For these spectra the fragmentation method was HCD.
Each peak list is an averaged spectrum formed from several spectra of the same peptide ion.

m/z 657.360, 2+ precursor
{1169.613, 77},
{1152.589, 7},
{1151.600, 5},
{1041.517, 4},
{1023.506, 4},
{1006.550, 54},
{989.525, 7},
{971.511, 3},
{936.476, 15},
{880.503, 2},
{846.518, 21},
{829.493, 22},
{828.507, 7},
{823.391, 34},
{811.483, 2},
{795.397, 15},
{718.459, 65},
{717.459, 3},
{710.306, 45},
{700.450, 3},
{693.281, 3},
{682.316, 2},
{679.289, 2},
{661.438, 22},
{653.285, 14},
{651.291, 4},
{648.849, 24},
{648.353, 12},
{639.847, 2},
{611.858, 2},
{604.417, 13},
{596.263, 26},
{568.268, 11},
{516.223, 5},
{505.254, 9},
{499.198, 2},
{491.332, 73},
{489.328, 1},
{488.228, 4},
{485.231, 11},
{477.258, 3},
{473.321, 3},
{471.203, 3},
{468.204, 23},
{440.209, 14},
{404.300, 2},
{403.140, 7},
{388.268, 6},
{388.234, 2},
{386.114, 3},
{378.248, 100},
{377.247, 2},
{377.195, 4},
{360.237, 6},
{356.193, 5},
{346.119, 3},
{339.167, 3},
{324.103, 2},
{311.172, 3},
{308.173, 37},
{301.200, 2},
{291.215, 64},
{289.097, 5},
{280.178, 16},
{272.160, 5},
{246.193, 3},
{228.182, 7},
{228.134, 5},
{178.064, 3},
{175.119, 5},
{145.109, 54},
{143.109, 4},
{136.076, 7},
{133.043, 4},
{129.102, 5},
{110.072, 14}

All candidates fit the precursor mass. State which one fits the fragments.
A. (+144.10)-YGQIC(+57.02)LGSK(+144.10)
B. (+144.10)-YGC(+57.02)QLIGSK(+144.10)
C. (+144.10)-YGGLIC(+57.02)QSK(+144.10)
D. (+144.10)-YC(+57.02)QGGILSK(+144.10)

D. The counts of b and y ions that match are 6 for A, 8 for B, 6 for C and 16 for D.

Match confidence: almost certain
Assigned peaks:
m/z 378.248: y(2)
m/z 491.332: y(3)
m/z 718.459: y(6)
m/z 291.215: y(1)
m/z 145.109: whole tag
m/z 1006.550: y(8)
m/z 710.306: b(5)
m/z 308.173: b(1)
m/z 823.391: b(6)
m/z 596.263: b(3)
m/z 648.849: p-NH3++
m/z 468.204: b(2)
m/z 661.438: y(5)
m/z 829.493: y(7)-NH3
m/z 846.518: y(7)
m/z 280.178: a(1)
m/z 936.476: b(7)
m/z 795.397: a(6)
m/z 440.209: a(2)
m/z 653.285: b(4)
m/z 604.417: y(4)
m/z 648.353: p-H2O++
m/z 568.268: a(3)
m/z 403.140: internal-C(+57.02)QGG
m/z 989.525: y(8)-NH3
m/z 136.076: imm Y
m/z 828.507: y(7)-H2O
m/z 360.237: y(2)-H2O
m/z 228.134: internal-GGI
m/z 356.193: internal-QGGI
m/z 289.097: internal-C(+57.02)Q
m/z 133.043: imm C(cam)
m/z 1023.506: b(8)
m/z 473.321: y(3)-H2O
m/z 346.119: internal-C(+57.02)QG
m/z 700.450: y(6)-H2O
m/z 693.281: b(5)-NH3
m/z 682.316: a(5)